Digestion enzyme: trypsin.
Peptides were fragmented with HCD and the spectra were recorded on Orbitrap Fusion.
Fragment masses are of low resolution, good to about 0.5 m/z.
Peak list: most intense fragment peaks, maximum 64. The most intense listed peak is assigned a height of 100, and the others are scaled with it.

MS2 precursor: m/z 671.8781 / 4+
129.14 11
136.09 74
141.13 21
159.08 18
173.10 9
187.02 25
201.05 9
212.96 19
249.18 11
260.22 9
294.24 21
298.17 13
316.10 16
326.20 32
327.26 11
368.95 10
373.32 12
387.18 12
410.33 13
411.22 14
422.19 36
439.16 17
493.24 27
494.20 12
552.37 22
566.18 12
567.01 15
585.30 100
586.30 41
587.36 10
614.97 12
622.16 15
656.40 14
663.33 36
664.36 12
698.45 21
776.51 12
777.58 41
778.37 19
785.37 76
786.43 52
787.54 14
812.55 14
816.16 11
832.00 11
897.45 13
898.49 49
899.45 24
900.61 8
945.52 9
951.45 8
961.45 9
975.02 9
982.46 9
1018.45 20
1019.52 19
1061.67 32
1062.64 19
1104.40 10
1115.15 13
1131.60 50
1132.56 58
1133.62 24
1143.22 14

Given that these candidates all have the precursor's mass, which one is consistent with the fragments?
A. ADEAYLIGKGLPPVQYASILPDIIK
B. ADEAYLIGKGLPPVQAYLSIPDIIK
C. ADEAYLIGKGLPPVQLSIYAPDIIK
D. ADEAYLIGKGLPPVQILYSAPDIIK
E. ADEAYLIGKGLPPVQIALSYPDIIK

B.

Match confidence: 99%
Fragment assignments:
ion	m/z
y1-H2O	129.14
imm(Y)	136.09
a2	159.08
b2	187.02
y2	260.22
b3	316.10
y3	373.32
b4	387.18
y5	585.30
y5 M+1	586.30
b12 2+	614.97
b6 or b13 2+	663.33
y6	698.45
y14 2+	777.58
y7	785.37
b16 2+	812.55
y8	898.49
y8 M+1	899.45
b9	961.45
b10	1018.45
y9	1061.67
y9 M+1	1062.64
b11	1131.60
y10	1132.56
y10 M+1	1133.62